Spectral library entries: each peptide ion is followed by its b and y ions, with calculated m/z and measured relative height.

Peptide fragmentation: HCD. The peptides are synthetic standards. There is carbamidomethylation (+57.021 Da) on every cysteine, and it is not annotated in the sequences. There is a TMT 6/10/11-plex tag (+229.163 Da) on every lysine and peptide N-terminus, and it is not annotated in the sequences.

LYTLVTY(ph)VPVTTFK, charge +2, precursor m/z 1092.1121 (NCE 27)
(343.254,35%)(b1) (376.276,30%)(y1) (506.318,34%)(b2) (523.344,19%)(y2) (607.365,31%)(b3)
(624.392,21%)(y3) (720.449,63%)(b4) (725.440,56%)(y4) (819.518,72%)(b5) (824.508,2%)(y5)
(920.565,23%)(b6) (921.561,100%)(y6) (1020.629,25%)(y7) (1163.595,21%)(b7) (1262.663,57%)(b8)
(1263.659,37%)(y8) (1359.716,2%)(b9) (1364.706,42%)(y9) (1458.785,21%)(b10) (1463.775,30%)(y10)
(1576.859,10%)(y11) (1677.907,10%)(y12) (1840.970,6%)(y13)

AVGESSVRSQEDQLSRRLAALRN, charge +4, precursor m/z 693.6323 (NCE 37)
(133.061,9%)(y1) (301.207,18%)(b1) (400.276,15%)(b2) (407.256,9%)(y7++) (433.265,6%)(y11+++)
(457.297,6%)(b3) (485.307,3%)(y8++) (508.290,12%)(b8++) (544.320,6%)(y5) (586.340,38%)(b4)
(615.836,6%)(b10++) (649.394,38%)(y11++) (653.675,12%)(b16+++) (657.404,12%)(y6) (671.375,24%)(y17+++)
(673.372,12%)(b5) (680.357,29%)(b11++) (700.386,6%)(y18+++) (705.708,3%)(b17+++) (706.908,6%)(y12++)
(729.396,15%)(y19+++) (737.870,100%)(b12++) (760.404,15%)(b6) (790.761,6%)(b20+++) (801.900,6%)(b13++)
(824.441,3%)(y22+++) (828.456,21%)(b21+++) (835.458,3%)(y14++) (858.442,12%)(b14++) (859.472,6%)(b7)

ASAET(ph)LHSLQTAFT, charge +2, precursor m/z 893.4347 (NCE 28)
(267.134,7%)(y2) (510.242,16%)(b7++) (553.758,28%)(b8++) (567.277,9%)(y5) (588.319,12%)(b4)
(610.300,19%)(b9++) (674.329,100%)(b10++) (680.361,8%)(y6) (724.853,40%)(b11++) (760.371,81%)(b12++)
(833.906,85%)(b13++) (904.452,7%)(y8) (1019.476,15%)(b7)

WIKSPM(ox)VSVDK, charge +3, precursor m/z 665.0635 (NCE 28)
(376.276,100%)(y1) (416.250,31%)(b1) (443.799,32%)(b3++) (487.315,91%)(b4++) (491.303,41%)(y2)
(510.783,26%)(y7++) (529.334,23%)(b2) (590.371,25%)(y3) (609.359,55%)(b6++) (658.894,62%)(b7++)
(677.403,77%)(y4) (702.410,29%)(b8++) (732.928,25%)(y9++) (751.944,20%)(b9++) (776.472,24%)(y5)
(789.470,24%)(y10++) (809.457,51%)(b10++) (973.624,8%)(b4) (1020.560,10%)(y7) (1107.592,5%)(y8)

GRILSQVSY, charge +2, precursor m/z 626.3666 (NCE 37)
(182.081,29%)(y1) (269.113,34%)(y2) (335.234,6%)(b4++) (368.182,2%)(y3) (378.750,12%)(b5++)
(442.779,100%)(b6++) (492.314,35%)(b7++) (535.830,38%)(b8++) (556.377,2%)(b3) (669.461,4%)(b4)
(756.493,14%)(b5) (884.552,56%)(b6) (983.620,10%)(b7) (1070.652,5%)(b8)

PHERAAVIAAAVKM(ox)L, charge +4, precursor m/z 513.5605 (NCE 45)
(132.102,9%)(y1) (279.137,11%)(y2) (375.216,9%)(b4++) (410.735,5%)(b5++) (446.254,45%)(b6++)
(464.282,4%)(b2) (495.788,88%)(b7++) (552.330,83%)(b8++) (587.848,100%)(b9++) (591.701,6%)(b13+++)
(593.324,5%)(b3) (623.367,50%)(b10++) (636.395,15%)(y3) (658.885,16%)(b11++) (708.420,2%)(b12++)
(735.464,4%)(y4) (794.476,2%)(y13++) (891.500,4%)(b6) (990.568,13%)(b7)